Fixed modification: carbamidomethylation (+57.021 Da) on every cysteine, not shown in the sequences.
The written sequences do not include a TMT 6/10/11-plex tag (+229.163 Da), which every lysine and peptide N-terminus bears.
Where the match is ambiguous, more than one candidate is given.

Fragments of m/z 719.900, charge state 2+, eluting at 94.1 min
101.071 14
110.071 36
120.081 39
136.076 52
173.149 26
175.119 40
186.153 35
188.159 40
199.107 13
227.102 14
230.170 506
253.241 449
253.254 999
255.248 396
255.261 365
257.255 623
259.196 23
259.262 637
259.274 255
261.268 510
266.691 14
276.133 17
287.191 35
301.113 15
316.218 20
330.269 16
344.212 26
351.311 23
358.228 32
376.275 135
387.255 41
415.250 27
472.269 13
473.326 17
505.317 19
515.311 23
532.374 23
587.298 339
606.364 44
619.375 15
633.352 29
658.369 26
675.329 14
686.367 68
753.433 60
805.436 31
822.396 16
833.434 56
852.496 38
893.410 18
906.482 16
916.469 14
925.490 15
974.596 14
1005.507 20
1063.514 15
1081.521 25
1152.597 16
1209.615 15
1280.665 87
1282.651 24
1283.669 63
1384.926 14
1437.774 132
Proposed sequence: GGAGDVFTEK [confident]
Modifications: only the fixed ones; Monoisotopic mass: 1437.7869 Da; Share of listed intensity explained: 23%; Bonds covered: 9 of 9; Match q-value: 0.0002; From protein: Poly [ADP-ribose] polymerase (MGAL_10B032600, A0A8B6CYA7); Species: Mytilus galloprovincialis; Precursor neutral mass: 1437.785 Da
Matched peaks: 120.081 imm F | 230.170 intact tag | 259.196 a1 | 287.191 b1 | 316.218 a2 | 344.212 b2 | 376.275 y1 | 387.255 a3 | 415.250 b3 | 472.269 b4 | 505.317 y2 | 587.298 b5 | 606.364 y3 | 658.369 a6 | 686.367 b6 | 753.433 y4 | 805.436 a7 | 833.434 b7 | 852.496 y5 | 916.469 b8-H2O | 1063.514 b9 | 1152.597 y9

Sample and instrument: Taxonomy: Mytilus galloprovincialis. The sample: material: oocytes; multiplexed conditions: seawater control, DMSO 1.5 M, ethylene glycol 1.5 M, each cryoprotectant with flash freezing or monitored slow freezing; fraction: 3. The enzyme used for digestion was trypsin. Which instrument? LTQ Orbitrap Elite.